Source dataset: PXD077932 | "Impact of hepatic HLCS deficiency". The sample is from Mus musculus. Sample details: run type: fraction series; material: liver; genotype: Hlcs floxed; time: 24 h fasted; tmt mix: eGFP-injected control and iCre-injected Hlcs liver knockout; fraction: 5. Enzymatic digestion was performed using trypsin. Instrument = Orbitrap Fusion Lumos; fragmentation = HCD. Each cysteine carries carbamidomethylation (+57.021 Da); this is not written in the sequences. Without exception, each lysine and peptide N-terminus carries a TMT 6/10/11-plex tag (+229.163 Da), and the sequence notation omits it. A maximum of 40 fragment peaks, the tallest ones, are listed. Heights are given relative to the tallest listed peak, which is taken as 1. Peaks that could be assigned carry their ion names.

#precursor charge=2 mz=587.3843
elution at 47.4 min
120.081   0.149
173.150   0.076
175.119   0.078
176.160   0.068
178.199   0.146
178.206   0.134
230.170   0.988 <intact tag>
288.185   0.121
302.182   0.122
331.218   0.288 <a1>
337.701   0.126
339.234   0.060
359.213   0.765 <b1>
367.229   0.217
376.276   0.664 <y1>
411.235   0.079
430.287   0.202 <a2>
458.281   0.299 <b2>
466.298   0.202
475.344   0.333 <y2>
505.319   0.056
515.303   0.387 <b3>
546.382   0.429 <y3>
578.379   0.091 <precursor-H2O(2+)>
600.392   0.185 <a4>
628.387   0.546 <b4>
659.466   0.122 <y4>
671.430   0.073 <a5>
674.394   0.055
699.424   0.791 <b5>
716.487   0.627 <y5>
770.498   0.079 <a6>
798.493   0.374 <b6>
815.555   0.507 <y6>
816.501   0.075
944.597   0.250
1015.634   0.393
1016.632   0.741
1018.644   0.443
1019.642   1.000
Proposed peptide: EVGLAVK
How sure: 0.99
Mods: only the fixed ones; Molecular formula: C48[13C]8H98N10[15N]2O14; Precursor mass error: +0.5 ppm; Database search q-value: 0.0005; Source protein: NEDD8 ultimate buster 1 (Nub1, P54729); Protein positions: 33-39; Organism: Mus musculus; Order taken from the database: none